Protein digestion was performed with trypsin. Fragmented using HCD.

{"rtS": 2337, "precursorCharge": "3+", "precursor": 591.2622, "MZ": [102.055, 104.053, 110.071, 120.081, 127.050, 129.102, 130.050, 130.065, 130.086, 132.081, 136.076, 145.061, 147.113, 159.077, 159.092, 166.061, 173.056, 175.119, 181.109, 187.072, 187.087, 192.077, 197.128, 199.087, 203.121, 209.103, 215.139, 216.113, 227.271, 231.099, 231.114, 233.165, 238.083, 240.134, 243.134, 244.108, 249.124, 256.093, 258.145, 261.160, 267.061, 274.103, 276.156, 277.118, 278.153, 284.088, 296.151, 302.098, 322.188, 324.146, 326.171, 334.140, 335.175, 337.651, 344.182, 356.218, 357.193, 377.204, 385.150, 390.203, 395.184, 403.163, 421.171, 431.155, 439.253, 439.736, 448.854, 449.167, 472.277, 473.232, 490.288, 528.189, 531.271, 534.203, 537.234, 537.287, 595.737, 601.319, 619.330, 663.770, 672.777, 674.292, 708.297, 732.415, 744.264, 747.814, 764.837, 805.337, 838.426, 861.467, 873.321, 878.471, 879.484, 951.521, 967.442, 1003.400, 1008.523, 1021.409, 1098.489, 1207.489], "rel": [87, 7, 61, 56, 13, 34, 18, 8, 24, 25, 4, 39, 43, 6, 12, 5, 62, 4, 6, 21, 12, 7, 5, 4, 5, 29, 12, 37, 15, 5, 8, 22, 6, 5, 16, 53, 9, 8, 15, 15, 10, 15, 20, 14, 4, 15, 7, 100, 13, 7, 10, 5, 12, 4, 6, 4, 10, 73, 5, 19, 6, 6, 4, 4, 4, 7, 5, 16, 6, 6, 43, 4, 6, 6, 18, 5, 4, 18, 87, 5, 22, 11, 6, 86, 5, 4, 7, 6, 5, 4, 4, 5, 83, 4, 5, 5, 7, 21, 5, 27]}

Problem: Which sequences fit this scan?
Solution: GWIAHWSEMHSDGMK (99%)

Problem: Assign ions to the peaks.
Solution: 147.11 y1, 278.15 y2, 335.18 y3, 537.23 y5, 674.29 y6, 337.65 y6++, 805.34 y7, 1021.41 y9, 1207.49 y10, 672.78 y11++, 708.30 y12++, 764.84 y13++, 244.11 b2, 357.19 b3, 967.44 b8, 1098.49 b9, 747.81 b13++, 129.10 y1-H2O, 130.09 y1-NH3, 1003.40 y9-H2O, 595.74 y10-NH3++, 663.77 y11-H2O++, 216.11 a2, 322.19 int IAH, 385.15 int WSE-H2O, 395.18 int AHW, 403.16 int WSE, 534.20 int WSEM, 102.06 immonium E, 104.05 immonium M, 110.07 immonium H, 159.09 immonium W